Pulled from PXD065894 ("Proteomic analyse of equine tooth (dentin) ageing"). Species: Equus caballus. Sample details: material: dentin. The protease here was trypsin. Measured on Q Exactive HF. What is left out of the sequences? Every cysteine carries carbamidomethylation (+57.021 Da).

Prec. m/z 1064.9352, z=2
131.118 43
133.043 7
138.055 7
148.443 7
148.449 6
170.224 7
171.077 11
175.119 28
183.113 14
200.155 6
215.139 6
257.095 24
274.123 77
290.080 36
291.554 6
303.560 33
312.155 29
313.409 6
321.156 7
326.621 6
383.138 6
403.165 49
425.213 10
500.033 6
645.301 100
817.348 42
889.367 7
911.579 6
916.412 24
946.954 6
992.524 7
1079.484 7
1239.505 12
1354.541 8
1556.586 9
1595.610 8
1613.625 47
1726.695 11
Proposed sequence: LCEIGSDDCYVGDGYSYR 0.99
Mods: only the fixed ones
Formula: C89H129N23O34S2
Cleavages seen: 12 of 17
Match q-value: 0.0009
Protein: Factor VII-activating protease (HABP2, A0A5F5PJC3)
Position in protein: 145-162
Protein's organism: Equus caballus
What each peak is:
131.118 43 unknown
133.043 7 C(cam) immonium
138.055 7 unknown
148.443 7 unknown
148.449 6 unknown
170.224 7 unknown
171.077 11 unknown
175.119 28 y1
183.113 14 unknown
200.155 6 unknown
215.139 6 unknown
257.095 24 unknown
274.123 77 b2
290.080 36 CE internal
291.554 6 unknown
303.560 33 unknown
312.155 29 unknown
313.409 6 unknown
321.156 7 y2-NH3
326.621 6 unknown
383.138 6 unknown
403.165 49 b3
425.213 10 y3
500.033 6 unknown
645.301 100 y5
817.348 42 y7
889.367 7 unknown
911.579 6 unknown
916.412 24 y8
946.954 6 unknown
992.524 7 unknown
1079.484 7 y9
1239.505 12 y10
1354.541 8 y11
1556.586 9 y13
1595.610 8 y14-H2O
1613.625 47 y14
1726.695 11 y15